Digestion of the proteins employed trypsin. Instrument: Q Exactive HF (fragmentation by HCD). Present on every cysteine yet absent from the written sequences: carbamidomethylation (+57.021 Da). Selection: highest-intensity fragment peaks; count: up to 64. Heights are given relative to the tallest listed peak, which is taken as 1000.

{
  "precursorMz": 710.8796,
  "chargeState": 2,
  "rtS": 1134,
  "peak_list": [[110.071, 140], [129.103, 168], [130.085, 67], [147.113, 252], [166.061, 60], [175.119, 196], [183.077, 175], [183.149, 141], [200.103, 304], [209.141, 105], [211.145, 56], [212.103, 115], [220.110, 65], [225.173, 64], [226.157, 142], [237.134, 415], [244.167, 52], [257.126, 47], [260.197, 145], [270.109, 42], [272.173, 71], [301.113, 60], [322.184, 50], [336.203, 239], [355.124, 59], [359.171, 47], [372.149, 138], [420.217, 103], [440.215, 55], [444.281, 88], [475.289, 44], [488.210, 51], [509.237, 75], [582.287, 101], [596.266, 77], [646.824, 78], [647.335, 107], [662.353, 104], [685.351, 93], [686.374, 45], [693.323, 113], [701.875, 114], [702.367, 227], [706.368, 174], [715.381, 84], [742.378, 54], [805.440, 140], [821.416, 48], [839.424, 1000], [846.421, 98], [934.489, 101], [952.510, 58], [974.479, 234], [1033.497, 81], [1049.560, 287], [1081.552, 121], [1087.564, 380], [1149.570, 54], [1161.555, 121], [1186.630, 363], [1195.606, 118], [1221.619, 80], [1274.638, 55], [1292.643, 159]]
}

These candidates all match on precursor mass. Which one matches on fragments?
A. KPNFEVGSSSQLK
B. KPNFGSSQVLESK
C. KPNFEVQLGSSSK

KPNFEVGSSSQLK (A).

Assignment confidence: near certain, 99%
Peak assignments:
- 147.11: y1
- 260.20: y2
- 475.29: y4
- 706.37: y7
- 805.44: y8
- 934.49: y9
- 1081.55: y10
- 1195.61: y11
- 1292.64: y12
- 646.82: y12^2
- 226.16: b2
- 715.38: b6
- 1033.50: b10
- 1161.56: b11
- 1274.64: b12
- 129.10: y1-H2O
- 130.09: y1-NH3
- 322.18: b3-H2O
- 701.88: precursor-H2O^2
- 702.37: precursor-NH3^2
- 359.17: internal PNF